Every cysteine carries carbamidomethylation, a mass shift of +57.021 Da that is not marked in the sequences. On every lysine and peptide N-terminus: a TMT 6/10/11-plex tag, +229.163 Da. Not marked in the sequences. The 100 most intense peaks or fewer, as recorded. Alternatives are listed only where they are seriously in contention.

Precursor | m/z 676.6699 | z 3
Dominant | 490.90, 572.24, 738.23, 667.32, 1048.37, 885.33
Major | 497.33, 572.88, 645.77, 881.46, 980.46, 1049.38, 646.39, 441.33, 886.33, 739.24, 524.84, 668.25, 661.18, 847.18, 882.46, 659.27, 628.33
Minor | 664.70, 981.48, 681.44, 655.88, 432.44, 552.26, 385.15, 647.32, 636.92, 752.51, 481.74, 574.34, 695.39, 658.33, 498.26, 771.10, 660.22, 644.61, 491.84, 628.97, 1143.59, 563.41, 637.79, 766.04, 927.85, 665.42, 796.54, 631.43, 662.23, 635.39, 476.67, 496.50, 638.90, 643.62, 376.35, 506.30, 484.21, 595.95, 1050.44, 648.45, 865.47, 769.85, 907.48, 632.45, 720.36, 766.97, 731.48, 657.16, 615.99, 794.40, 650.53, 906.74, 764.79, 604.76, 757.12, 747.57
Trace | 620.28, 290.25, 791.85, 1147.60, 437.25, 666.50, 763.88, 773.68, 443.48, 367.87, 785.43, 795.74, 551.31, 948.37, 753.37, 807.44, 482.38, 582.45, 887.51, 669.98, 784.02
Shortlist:
* APVPTGEVYFADS[Formyl]FDR 90%
PTMs: formylation on S13; Molecular formula: C90[13C]4H135N20[15N]O29; Monoisotopic mass: 2026.9839 Da; Share of listed intensity explained: 62%; Bonds covered: 10 of 15; From protein: Calnexin (CANX, P27824); Taxon: Homo sapiens
Assigned peaks:
b8++ 490.90
b9++ 572.24
y6 738.23
y5 or y11++ 667.32
y8 1048.37
y7 885.33
b3 497.33
b10++ 645.77
b7 881.46
b8 980.46
y8 M+1 1049.38
b7++ 441.33
y7 M+1 886.33
y6 M+1 739.24
y8++ 524.84
b7 M+1 882.46
b8 M+1 981.48
b11++ 681.44
y4 552.26
b10-H2O++ 636.92
b6 752.51
b8-H2O++ 481.74
y9++ 574.34
b5 695.39
y11-H2O++ 658.33
b3 M+1 498.26
b9 1143.59
y3 437.25
b6 M+1 753.37

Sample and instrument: Species sampled: Homo sapiens. The sample: strain: OCI-AML3; material: cells. Peptides were produced with trypsin as the protease. MS/MS fragmentation: CID. Fragments were measured at unit resolution, so match them within 0.5 m/z.